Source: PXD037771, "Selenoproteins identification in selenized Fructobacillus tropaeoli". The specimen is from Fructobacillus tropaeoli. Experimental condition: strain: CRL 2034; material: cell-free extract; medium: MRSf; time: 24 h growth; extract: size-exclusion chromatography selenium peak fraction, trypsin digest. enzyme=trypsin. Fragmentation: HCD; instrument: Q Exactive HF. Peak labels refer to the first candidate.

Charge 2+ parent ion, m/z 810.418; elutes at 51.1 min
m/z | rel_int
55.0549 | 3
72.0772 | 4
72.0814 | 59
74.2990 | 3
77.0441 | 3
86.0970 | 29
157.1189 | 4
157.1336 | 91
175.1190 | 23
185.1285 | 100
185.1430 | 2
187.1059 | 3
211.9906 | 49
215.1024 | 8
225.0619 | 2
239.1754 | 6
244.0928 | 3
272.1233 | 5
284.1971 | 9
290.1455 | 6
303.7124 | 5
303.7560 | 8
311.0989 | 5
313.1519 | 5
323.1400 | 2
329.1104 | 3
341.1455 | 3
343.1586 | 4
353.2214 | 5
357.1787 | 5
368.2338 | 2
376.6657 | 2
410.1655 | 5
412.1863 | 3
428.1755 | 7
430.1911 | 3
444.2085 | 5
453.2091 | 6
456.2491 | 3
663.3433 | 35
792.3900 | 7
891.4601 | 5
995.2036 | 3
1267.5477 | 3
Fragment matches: 175.1190: y1 +R, 290.1455: y2 +D, 453.2091: y3 +Y, 663.3433: y5 +PL, 792.3900: y6 +E, 891.4601: y7 +V, 185.1285: b2 +AI, 284.1971: b3 +V, 456.2491: b5 +DG, 157.1336: a2, 187.1059: int SV, 215.1024: int VD, 272.1233: int VDG, 72.0814: imm V, 86.0970: imm L/I
Plausible peptides: {"AIVDGSSVVEPLYDR": "99%"}
Theoretical neutral mass: 1618.8203 Da | Share of listed intensity explained: 71% | Cleavages seen: 9 of 14 | Source protein: DNA-directed RNA polymerase subunit beta' (rpoC, A0A3F3H2A3) | Location: 829-843 | Organism: Fructobacillus tropaeoli | Neutral mass: 1618.821 Da | Order not fixed by the main ion series: A1-I2, D4-G5, S6-V8, P11-L12